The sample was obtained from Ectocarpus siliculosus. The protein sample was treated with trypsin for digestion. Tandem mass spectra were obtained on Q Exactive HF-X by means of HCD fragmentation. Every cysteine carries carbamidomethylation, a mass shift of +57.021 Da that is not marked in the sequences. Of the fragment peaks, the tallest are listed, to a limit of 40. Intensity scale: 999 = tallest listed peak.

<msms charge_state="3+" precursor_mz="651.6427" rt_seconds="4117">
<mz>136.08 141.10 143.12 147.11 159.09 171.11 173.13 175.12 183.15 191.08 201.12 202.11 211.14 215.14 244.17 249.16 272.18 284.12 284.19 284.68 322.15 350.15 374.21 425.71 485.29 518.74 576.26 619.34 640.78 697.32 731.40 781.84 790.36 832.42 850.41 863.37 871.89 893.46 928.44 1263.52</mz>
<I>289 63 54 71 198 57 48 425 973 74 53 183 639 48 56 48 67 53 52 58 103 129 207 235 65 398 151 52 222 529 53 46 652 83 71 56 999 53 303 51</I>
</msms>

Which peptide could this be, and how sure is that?
1) PLYWLEDADQERFDR, near certain, 99%

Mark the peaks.
y1 (175.12) | y6 (850.41) | y6²⁺ (425.71) | y8²⁺ (518.74) | y9²⁺ (576.26) | y10²⁺ (640.78) | y11²⁺ (697.32) | y12²⁺ (790.36) | y13²⁺ (871.89) | y14²⁺ (928.44) | b2 (211.14) | b3 (374.21) | y10-NH3 (1263.52) | y12-NH3²⁺ (781.84) | y13-NH3²⁺ (863.37) | a2 (183.15) | int(YW-CO) (322.15) | int(YW) (350.15) | Imm-Y (136.08) | Imm-W (159.09)

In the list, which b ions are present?
b2 and b3.

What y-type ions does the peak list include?
y1, y6, y8, y9, y10, y11, y12, y13 and y14.